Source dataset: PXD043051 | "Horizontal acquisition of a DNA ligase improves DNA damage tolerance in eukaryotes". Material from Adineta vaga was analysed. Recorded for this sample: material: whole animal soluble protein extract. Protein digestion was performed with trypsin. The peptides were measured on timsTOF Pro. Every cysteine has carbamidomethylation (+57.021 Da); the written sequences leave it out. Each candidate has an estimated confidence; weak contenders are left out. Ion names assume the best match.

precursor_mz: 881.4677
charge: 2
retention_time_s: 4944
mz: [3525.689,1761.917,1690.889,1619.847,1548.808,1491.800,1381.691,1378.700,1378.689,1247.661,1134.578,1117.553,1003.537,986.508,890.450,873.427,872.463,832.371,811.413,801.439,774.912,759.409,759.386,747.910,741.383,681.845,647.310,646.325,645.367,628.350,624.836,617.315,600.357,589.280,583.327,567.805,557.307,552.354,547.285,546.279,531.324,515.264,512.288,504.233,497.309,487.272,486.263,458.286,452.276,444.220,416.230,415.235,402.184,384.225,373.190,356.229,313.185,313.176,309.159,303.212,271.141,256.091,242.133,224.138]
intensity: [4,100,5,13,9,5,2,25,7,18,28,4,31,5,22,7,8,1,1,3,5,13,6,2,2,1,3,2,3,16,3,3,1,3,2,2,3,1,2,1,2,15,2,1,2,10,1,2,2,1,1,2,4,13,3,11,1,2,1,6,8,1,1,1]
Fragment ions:
* 303.212 = y2 +RK
* 531.324 = y4 +LD
* 645.367 = y5 +N
* 759.409 = y6 +N
* 890.450 = y7 +M
* 1003.537 = y8 +I
* 1134.578 = y9 +M
* 1247.661 = y10 +L
* 1378.700 = y11 +M
* 1491.800 = y12 +I
* 1548.808 = y13 +G
* 774.912 = y13^2
* 1619.847 = y14 +A
* 1690.889 = y15 +A
* 271.141 = b4
* 384.225 = b5 +I
* 515.264 = b6 +M
* 628.350 = b7 +L
* 759.386 = b8 +M
* 872.463 = b9 +I
* 1117.553 = b11 +MN
* 873.427 = y7-NH3
* 986.508 = y8-NH3
* 741.383 = b8-H2O
* 356.229 = a5
* 487.272 = a6
* 600.357 = a7
* 1761.917 = precursor
* 313.185 = AAGI internal
* 373.190 = AGIM internal
* 415.235 = GIML internal
Interpretation: AAAGIMLMIMNNLDRK
Confidence: firm
PTMs: none
Matched intensity: 85%
Backbone bonds with an ion: 13 of 15
Observed mass: 1760.921 Da
Order taken from the database: L13-D14, R15-K16